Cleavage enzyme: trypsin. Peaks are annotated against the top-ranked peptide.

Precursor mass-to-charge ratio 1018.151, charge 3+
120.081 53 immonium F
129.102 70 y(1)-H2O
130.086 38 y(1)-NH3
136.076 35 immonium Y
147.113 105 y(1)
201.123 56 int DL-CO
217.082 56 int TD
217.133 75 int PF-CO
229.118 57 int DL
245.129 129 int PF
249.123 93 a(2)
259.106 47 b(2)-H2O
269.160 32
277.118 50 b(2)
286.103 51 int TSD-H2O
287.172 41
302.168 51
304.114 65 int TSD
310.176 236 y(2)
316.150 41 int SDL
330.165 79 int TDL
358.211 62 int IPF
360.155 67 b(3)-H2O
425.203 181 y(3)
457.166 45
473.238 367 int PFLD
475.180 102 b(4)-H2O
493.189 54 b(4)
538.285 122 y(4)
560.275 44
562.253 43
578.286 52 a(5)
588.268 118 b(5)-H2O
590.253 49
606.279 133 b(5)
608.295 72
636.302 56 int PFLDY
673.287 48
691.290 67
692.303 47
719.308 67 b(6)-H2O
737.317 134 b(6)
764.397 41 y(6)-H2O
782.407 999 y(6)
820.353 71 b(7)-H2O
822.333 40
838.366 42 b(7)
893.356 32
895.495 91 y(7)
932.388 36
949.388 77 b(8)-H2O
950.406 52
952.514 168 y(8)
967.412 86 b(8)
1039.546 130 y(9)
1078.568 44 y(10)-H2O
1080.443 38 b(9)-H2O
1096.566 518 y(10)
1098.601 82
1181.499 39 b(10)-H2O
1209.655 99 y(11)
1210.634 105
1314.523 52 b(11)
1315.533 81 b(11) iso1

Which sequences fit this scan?
  EFTDLMTEMTDLTSDLLGSGIPFLDYK | very strong

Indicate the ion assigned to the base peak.
The ion y(6) accounts for m/z 782.407: the last 6 residues (PFLDYK), charge 1+.

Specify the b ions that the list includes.
b2, b4, b5, b6, b7, b8 and b11.

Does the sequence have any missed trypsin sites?
Missed sites: 0.

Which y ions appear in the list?
y1, y2, y3, y4, y6, y7, y8, y9, y10 and y11.